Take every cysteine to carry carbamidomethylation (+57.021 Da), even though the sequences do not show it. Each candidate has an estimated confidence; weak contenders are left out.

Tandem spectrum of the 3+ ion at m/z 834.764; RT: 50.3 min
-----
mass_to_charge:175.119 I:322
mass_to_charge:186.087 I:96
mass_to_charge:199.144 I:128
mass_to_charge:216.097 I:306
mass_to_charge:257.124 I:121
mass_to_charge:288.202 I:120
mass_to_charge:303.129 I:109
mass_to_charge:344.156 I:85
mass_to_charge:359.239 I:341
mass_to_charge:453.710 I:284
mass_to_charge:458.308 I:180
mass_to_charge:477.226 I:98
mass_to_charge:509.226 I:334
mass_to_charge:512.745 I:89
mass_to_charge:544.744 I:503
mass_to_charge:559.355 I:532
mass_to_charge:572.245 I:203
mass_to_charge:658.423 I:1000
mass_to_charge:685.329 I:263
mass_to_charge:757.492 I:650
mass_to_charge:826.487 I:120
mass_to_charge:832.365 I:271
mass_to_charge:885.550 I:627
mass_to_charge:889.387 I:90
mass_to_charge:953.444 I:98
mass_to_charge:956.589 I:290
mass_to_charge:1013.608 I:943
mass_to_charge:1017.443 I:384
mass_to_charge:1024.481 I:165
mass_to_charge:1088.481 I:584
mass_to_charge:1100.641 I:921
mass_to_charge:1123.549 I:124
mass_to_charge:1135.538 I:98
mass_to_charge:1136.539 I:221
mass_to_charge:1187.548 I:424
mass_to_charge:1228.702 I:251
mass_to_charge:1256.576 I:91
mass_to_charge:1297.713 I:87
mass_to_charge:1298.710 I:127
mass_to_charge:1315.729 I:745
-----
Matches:
- FASHEIM[+15.9949]GQAVSQSGAQVVTVALR (tentative)
- FASHELM[+15.9949]GQAVSQSGAQVVTVALR (tentative)
Leucine and isoleucine cannot be told apart here.
Peak labels for the leading candidate: 175.119 is y1+; 288.202 is y2+; 359.239 is y3+; 458.308 is y4+; 559.355 is y5+; 658.423 is y6+; 757.492 is y7+; 885.550 is y8+; 956.589 is y9+; 1013.608 is y10+; 1100.641 is y11+; 1228.702 is y12+; 1315.729 is y13+; 572.245 is b5+; 685.329 is b6+; 832.365 is b7+; 889.387 is b8+; 1017.443 is b9+; 509.226 is b9++; 1088.481 is b10+; 544.744 is b10++; 1187.548 is b11+; 1297.713 is y13-H2O+; 1298.710 is y13-NH3+; 953.444 is b9-CH4SO+; 1024.481 is b10-CH4SO+; 1123.549 is b11-CH4SO+; 1256.576 is b12-H2O+; 186.087 is GQ internal; 199.144 is VV internal; 216.097 is SQ internal; 257.124 is GQA internal; 303.129 is SQS internal; 344.156 is QSGA internal

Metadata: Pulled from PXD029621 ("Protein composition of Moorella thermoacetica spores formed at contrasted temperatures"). Organism: Moorella thermoacetica ATCC 39073. Recorded for this sample: strain: ATCC 39073; material: spores; treatment: sporulation at 55 °C; medium: meat liver agar; extract: total spore protein extract. The proteins had been digested by trypsin. Tandem mass spectra were obtained on Exactive Plus by means of HCD fragmentation.